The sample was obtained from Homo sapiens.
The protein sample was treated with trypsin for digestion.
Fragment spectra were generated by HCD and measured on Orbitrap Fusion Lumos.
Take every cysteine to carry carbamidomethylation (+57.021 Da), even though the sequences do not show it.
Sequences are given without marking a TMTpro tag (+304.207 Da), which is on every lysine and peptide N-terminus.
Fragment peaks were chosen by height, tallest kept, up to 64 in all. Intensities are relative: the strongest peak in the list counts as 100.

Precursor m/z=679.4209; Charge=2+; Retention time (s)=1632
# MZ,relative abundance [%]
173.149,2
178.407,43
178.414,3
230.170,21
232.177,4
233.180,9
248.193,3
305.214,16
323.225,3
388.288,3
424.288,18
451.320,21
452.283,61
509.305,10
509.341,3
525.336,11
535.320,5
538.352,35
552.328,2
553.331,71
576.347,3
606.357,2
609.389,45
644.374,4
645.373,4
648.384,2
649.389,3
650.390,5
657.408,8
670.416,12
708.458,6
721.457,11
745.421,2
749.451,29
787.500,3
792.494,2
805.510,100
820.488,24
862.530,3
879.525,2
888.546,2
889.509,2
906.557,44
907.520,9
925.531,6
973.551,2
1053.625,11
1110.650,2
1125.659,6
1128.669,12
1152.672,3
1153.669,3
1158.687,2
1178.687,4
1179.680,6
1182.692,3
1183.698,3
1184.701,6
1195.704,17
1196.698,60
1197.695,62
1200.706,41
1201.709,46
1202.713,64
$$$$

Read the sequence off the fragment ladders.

The precursor ion (m/z 679.4209, charge 2+) has a neutral mass of 1356.827 Da.

We read the y series from the C-terminus, starting from water plus a proton (19.018):
y1 451.320: +432.302 = K(+304.21)
y2 538.352: +87.032 = S
y3 609.389: +71.037 = A
y4 708.458: +99.069 = V
y5 805.510: +97.052 = P
y6 906.557: +101.047 = T
From the last y ion to the intact peptide (MH+): 451.28 = F with the terminal +304.21

b-ion ladder, read starting at the N-terminus, from a single proton (1.007):
b1 452.283: +451.276 = F with the terminal +304.21
b2 553.331: +101.048 = T
b4 749.451: +196.120 = possibly P + V
b5 820.488: +71.037 = A
b6 907.520: +87.032 = S
MH+ minus water minus the last b ion: 432.30 = K(+304.21)

The spectrum matches FTPVASK, whose calculated mass is 1356.826 Da.

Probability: 99%
Peak labels: whole tag (305.214), a1 (424.288), y1 (451.320), b1 (452.283), a2 (525.336), b2-H2O (535.320), y2 (538.352), b2 (553.331), y3 (609.389), precursor-H2O²⁺ (670.416), y4 (708.458), a4 (721.457), b4 (749.451), y5-H2O (787.500), a5 (792.494), y5 (805.510), b5 (820.488), a6 (879.525), y6-H2O (888.546), b6-H2O (889.509), y6 (906.557), b6 (907.520)